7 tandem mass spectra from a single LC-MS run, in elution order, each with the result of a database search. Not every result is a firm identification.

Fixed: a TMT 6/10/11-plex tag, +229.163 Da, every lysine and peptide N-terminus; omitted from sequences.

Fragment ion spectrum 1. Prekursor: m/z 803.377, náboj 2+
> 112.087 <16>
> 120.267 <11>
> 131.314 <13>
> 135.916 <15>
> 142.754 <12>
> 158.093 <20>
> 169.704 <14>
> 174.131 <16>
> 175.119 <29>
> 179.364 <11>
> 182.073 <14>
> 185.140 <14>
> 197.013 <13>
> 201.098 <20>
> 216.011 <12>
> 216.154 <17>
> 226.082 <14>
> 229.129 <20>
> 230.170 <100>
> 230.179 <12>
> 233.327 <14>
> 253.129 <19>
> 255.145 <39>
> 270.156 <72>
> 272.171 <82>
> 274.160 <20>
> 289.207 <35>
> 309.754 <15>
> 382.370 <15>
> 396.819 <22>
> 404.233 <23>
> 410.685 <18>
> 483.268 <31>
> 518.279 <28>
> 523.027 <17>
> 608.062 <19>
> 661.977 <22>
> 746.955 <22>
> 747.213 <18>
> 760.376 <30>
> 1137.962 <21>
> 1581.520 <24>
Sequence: no reliable match

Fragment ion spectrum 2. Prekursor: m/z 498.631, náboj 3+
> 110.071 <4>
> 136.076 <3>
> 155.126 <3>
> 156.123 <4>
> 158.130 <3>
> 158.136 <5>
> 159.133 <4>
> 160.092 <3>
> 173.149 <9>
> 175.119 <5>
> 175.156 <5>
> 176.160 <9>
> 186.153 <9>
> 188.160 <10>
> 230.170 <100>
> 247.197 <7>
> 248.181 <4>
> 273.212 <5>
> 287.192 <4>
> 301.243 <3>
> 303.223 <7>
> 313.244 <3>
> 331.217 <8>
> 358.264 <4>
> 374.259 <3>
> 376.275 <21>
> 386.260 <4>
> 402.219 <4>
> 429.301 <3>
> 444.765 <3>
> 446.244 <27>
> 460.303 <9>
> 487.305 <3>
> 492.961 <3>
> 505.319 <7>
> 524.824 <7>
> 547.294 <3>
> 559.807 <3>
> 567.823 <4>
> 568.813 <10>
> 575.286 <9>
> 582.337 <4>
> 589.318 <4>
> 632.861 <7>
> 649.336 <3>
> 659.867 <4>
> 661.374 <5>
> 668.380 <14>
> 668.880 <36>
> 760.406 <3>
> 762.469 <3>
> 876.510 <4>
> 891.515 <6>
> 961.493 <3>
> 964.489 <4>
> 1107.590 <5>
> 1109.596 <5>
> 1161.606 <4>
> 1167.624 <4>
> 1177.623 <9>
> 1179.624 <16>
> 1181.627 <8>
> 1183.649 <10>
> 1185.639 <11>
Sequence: TDEGKEK 75%
Peak assignments:
> 110.071 <4> [n/a]
> 136.076 <3> [n/a]
> 155.126 <3> [n/a]
> 156.123 <4> [n/a]
> 158.130 <3> [n/a]
> 158.136 <5> [n/a]
> 159.133 <4> [n/a]
> 160.092 <3> [n/a]
> 173.149 <9> [n/a]
> 175.119 <5> [n/a]
> 175.156 <5> [n/a]
> 176.160 <9> [n/a]
> 186.153 <9> [n/a]
> 188.160 <10> [n/a]
> 230.170 <100> [cleaved tag]
> 247.197 <7> [n/a]
> 248.181 <4> [n/a]
> 273.212 <5> [n/a]
> 287.192 <4> [n/a]
> 301.243 <3> [n/a]
> 303.223 <7> [a1]
> 313.244 <3> [n/a]
> 331.217 <8> [b1]
> 358.264 <4> [y1-H2O]
> 374.259 <3> [n/a]
> 376.275 <21> [y1]
> 386.260 <4> [n/a]
> 402.219 <4> [n/a]
> 429.301 <3> [n/a]
> 444.765 <3> [n/a]
> 446.244 <27> [b2]
> 460.303 <9> [y4^2]
> 487.305 <3> [y2-H2O]
> 492.961 <3> [n/a]
> 505.319 <7> [y2]
> 524.824 <7> [y5^2]
> 547.294 <3> [a3]
> 559.807 <3> [b6^2]
> 567.823 <4> [n/a]
> 568.813 <10> [n/a]
> 575.286 <9> [b3]
> 582.337 <4> [y6^2]
> 589.318 <4> [n/a]
> 632.861 <7> [n/a]
> 649.336 <3> [n/a]
> 659.867 <4> [n/a]
> 661.374 <5> [n/a]
> 668.380 <14> [n/a]
> 668.880 <36> [n/a]
> 760.406 <3> [n/a]
> 762.469 <3> [n/a]
> 876.510 <4> [n/a]
> 891.515 <6> [n/a]
> 961.493 <3> [n/a]
> 964.489 <4> [n/a]
> 1107.590 <5> [n/a]
> 1109.596 <5> [n/a]
> 1161.606 <4> [n/a]
> 1167.624 <4> [n/a]
> 1177.623 <9> [n/a]
> 1179.624 <16> [n/a]
> 1181.627 <8> [n/a]
> 1183.649 <10> [n/a]
> 1185.639 <11> [n/a]

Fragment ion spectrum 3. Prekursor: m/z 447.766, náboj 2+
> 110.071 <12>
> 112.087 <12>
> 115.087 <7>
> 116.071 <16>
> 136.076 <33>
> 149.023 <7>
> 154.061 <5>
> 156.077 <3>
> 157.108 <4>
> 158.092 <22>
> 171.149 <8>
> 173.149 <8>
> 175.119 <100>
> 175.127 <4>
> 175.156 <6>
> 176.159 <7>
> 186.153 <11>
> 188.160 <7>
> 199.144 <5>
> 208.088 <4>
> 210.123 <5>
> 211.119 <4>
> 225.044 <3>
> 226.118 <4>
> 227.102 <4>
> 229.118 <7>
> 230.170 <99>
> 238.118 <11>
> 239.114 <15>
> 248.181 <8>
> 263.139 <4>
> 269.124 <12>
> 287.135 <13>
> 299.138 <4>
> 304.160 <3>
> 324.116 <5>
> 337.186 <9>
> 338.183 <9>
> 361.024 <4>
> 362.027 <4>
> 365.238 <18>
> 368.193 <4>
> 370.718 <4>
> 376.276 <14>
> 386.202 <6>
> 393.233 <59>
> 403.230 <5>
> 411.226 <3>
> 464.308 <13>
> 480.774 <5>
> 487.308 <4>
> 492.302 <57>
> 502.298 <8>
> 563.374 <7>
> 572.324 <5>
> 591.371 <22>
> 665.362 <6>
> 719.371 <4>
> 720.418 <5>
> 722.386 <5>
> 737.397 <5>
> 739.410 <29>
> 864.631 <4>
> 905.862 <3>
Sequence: unassigned

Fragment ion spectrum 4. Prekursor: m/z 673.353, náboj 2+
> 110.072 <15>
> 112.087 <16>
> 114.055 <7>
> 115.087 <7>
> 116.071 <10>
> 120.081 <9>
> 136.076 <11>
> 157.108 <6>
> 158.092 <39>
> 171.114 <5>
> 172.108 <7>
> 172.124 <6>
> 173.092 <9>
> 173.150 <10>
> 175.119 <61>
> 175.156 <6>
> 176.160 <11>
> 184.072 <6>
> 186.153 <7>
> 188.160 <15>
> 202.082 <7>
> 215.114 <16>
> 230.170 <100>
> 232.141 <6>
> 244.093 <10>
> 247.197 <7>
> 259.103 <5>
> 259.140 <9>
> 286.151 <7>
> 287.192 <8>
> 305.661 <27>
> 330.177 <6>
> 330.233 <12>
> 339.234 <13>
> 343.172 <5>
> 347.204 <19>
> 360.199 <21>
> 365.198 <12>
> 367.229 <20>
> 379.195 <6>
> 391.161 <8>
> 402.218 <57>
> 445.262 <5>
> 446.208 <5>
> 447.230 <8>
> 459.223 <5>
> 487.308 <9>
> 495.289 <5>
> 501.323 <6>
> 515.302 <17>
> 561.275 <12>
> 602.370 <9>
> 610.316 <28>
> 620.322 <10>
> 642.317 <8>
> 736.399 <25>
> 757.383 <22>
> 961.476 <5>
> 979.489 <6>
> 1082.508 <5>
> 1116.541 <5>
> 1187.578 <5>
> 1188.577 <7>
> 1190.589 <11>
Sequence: HQDFIEATR 90%
Peak assignments:
> 110.072 <15> [Imm-H]
> 112.087 <16> [Imm-R-NH3]
> 114.055 <7> [n/a]
> 115.087 <7> [n/a]
> 116.071 <10> [n/a]
> 120.081 <9> [Imm-F]
> 136.076 <11> [n/a]
> 157.108 <6> [y1-H2O]
> 158.092 <39> [y1-NH3]
> 171.114 <5> [n/a]
> 172.108 <7> [n/a]
> 172.124 <6> [n/a]
> 173.092 <9> [n/a]
> 173.150 <10> [n/a]
> 175.119 <61> [y1]
> 175.156 <6> [n/a]
> 176.160 <11> [n/a]
> 184.072 <6> [n/a]
> 186.153 <7> [n/a]
> 188.160 <15> [n/a]
> 202.082 <7> [n/a]
> 215.114 <16> [n/a]
> 230.170 <100> [cleaved tag]
> 232.141 <6> [n/a]
> 244.093 <10> [n/a]
> 247.197 <7> [n/a]
> 259.103 <5> [n/a]
> 259.140 <9> [y2-NH3]
> 286.151 <7> [n/a]
> 287.192 <8> [n/a]
> 305.661 <27> [n/a]
> 330.177 <6> [y3-NH3]
> 330.233 <12> [n/a]
> 339.234 <13> [a1]
> 343.172 <5> [n/a]
> 347.204 <19> [y3]
> 360.199 <21> [n/a]
> 365.198 <12> [n/a]
> 367.229 <20> [b1]
> 379.195 <6> [b4^2]
> 391.161 <8> [int QDF]
> 402.218 <57> [n/a]
> 445.262 <5> [n/a]
> 446.208 <5> [n/a]
> 447.230 <8> [n/a]
> 459.223 <5> [y4-NH3]
> 487.308 <9> [n/a]
> 495.289 <5> [b2]
> 501.323 <6> [n/a]
> 515.302 <17> [n/a]
> 561.275 <12> [n/a]
> 602.370 <9> [n/a]
> 610.316 <28> [b3]
> 620.322 <10> [n/a]
> 642.317 <8> [n/a]
> 736.399 <25> [y6]
> 757.383 <22> [b4]
> 961.476 <5> [y8-H2O]
> 979.489 <6> [y8]
> 1082.508 <5> [n/a]
> 1116.541 <5> [n/a]
> 1187.578 <5> [n/a]
> 1188.577 <7> [n/a]
> 1190.589 <11> [n/a]

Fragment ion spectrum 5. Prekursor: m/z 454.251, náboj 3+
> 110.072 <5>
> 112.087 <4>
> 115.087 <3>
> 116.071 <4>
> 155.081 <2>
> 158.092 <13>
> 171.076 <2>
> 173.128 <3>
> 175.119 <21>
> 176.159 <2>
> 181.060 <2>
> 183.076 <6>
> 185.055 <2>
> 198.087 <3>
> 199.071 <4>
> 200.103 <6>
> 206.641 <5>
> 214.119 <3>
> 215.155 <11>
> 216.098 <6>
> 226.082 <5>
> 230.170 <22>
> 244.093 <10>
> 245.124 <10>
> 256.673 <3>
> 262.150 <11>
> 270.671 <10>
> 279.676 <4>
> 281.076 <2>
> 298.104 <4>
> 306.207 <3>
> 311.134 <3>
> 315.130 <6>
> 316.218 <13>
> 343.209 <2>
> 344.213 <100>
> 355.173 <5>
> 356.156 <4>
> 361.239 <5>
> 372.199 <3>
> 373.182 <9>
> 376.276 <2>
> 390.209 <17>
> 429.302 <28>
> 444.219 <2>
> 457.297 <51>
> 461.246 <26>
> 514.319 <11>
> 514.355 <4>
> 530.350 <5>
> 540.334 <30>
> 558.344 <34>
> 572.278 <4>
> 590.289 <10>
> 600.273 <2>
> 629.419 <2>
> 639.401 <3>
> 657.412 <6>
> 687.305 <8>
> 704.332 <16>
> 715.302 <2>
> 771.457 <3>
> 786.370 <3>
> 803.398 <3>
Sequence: NITVNEAQSR 99%
Peak assignments:
> 110.072 <5> [n/a]
> 112.087 <4> [Imm-R-NH3]
> 115.087 <3> [n/a]
> 116.071 <4> [n/a]
> 155.081 <2> [n/a]
> 158.092 <13> [y1-NH3]
> 171.076 <2> [n/a]
> 173.128 <3> [n/a]
> 175.119 <21> [y1]
> 176.159 <2> [n/a]
> 181.060 <2> [n/a]
> 183.076 <6> [n/a]
> 185.055 <2> [n/a]
> 198.087 <3> [int QS-H2O]
> 199.071 <4> [n/a]
> 200.103 <6> [int AQ]
> 206.641 <5> [n/a]
> 214.119 <3> [int VN]
> 215.155 <11> [n/a]
> 216.098 <6> [int QS]
> 226.082 <5> [int NE-H2O]
> 230.170 <22> [cleaved tag]
> 244.093 <10> [int NE]
> 245.124 <10> [y2-NH3]
> 256.673 <3> [n/a]
> 262.150 <11> [y2]
> 270.671 <10> [n/a]
> 279.676 <4> [n/a]
> 281.076 <2> [n/a]
> 298.104 <4> [n/a]
> 306.207 <3> [n/a]
> 311.134 <3> [n/a]
> 315.130 <6> [int NEA]
> 316.218 <13> [a1]
> 343.209 <2> [n/a]
> 344.213 <100> [b1]
> 355.173 <5> [n/a]
> 356.156 <4> [n/a]
> 361.239 <5> [n/a]
> 372.199 <3> [y3-H2O]
> 373.182 <9> [y3-NH3]
> 376.276 <2> [n/a]
> 390.209 <17> [y3]
> 429.302 <28> [a2]
> 444.219 <2> [y4-NH3]
> 457.297 <51> [b2]
> 461.246 <26> [y4]
> 514.319 <11> [n/a]
> 514.355 <4> [n/a]
> 530.350 <5> [a3]
> 540.334 <30> [b3-H2O]
> 558.344 <34> [b3]
> 572.278 <4> [y5-H2O]
> 590.289 <10> [y5]
> 600.273 <2> [n/a]
> 629.419 <2> [a4]
> 639.401 <3> [b4-H2O]
> 657.412 <6> [b4]
> 687.305 <8> [y6-NH3]
> 704.332 <16> [y6]
> 715.302 <2> [n/a]
> 771.457 <3> [b5]
> 786.370 <3> [y7-NH3]
> 803.398 <3> [y7]

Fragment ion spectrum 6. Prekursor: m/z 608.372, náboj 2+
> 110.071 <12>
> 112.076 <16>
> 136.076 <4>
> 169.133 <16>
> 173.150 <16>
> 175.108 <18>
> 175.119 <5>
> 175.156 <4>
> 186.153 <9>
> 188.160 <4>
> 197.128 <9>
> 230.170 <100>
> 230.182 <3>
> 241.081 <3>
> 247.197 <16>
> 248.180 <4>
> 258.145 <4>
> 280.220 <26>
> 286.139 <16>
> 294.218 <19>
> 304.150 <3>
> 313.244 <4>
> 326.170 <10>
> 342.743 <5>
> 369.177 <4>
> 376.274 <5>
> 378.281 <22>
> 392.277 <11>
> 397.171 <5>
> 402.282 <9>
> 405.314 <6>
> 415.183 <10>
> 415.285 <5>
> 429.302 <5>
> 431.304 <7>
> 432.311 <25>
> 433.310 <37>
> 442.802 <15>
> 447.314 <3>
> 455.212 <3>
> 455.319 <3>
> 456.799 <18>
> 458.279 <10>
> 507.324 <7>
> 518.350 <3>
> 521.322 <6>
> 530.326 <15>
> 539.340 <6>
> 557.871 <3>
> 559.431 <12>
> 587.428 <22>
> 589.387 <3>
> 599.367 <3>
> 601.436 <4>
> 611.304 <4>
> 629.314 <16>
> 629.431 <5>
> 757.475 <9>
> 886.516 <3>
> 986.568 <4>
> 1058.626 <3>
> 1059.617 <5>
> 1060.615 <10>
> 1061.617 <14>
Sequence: no reliable match

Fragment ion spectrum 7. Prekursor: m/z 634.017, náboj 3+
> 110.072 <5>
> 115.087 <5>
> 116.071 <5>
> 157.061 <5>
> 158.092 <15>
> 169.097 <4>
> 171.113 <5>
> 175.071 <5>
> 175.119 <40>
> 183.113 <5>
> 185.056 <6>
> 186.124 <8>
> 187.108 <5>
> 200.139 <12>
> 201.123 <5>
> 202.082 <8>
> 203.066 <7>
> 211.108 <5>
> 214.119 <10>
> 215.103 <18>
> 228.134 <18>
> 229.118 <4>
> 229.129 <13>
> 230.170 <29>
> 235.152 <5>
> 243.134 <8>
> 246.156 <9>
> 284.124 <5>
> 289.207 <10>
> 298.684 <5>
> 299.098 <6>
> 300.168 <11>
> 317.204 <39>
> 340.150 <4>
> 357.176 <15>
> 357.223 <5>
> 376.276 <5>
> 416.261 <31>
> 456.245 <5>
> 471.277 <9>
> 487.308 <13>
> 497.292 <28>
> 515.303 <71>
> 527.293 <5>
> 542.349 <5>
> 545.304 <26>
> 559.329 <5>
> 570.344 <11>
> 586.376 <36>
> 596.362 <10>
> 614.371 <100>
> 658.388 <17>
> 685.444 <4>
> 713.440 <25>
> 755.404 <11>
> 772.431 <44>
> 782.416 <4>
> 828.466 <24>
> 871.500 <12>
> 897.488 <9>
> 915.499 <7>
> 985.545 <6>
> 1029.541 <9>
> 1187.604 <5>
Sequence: SPTVVDSNVNLEVAAR 99%
Peak assignments:
> 110.072 <5> [n/a]
> 115.087 <5> [n/a]
> 116.071 <5> [n/a]
> 157.061 <5> [n/a]
> 158.092 <15> [y1-NH3]
> 169.097 <4> [n/a]
> 171.113 <5> [int VA]
> 175.071 <5> [int DS-CO]
> 175.119 <40> [y1]
> 183.113 <5> [int TV-H2O]
> 185.056 <6> [int DS-H2O]
> 186.124 <8> [int NV-CO]
> 187.108 <5> [int VD-CO]
> 200.139 <12> [int NL-CO]
> 201.123 <5> [int TV]
> 202.082 <8> [int SN]
> 203.066 <7> [int DS]
> 211.108 <5> [int EV-H2O]
> 214.119 <10> [int NV]
> 215.103 <18> [int VD]
> 228.134 <18> [int NL]
> 229.118 <4> [int EV]
> 229.129 <13> [y2-NH3]
> 230.170 <29> [cleaved tag]
> 235.152 <5> [n/a]
> 243.134 <8> [int LE]
> 246.156 <9> [y2]
> 284.124 <5> [n/a]
> 289.207 <10> [a1]
> 298.684 <5> [n/a]
> 299.098 <6> [n/a]
> 300.168 <11> [y3-NH3]
> 317.204 <39> [b1]
> 340.150 <4> [n/a]
> 357.176 <15> [int NLE]
> 357.223 <5> [n/a]
> 376.276 <5> [n/a]
> 416.261 <31> [y4]
> 456.245 <5> [int VNLE]
> 471.277 <9> [n/a]
> 487.308 <13> [a3]
> 497.292 <28> [b3-H2O]
> 515.303 <71> [b3]
> 527.293 <5> [y5-H2O]
> 542.349 <5> [n/a]
> 545.304 <26> [y5]
> 559.329 <5> [n/a]
> 570.344 <11> [n/a]
> 586.376 <36> [a4]
> 596.362 <10> [b4-H2O]
> 614.371 <100> [b4]
> 658.388 <17> [y6]
> 685.444 <4> [a5]
> 713.440 <25> [b5]
> 755.404 <11> [y7-NH3]
> 772.431 <44> [y7]
> 782.416 <4> [n/a]
> 828.466 <24> [b6]
> 871.500 <12> [y8]
> 897.488 <9> [b7-H2O]
> 915.499 <7> [b7]
> 985.545 <6> [y9]
> 1029.541 <9> [b8]
> 1187.604 <5> [y11]

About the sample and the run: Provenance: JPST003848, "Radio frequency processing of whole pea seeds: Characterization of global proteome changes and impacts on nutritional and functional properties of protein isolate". The sample analysed here came from Lathyrus oleraceus subsp. oleraceus. Protein isolate from pea seeds, TMT labelling, fractionation into 8 fractions per plex, LC-MS/MS on Q Exactive. Conditions of this sample: material: seed protein isolate. Proteins were proteolysed with trypsin. Instrument: Q Exactive, HCD.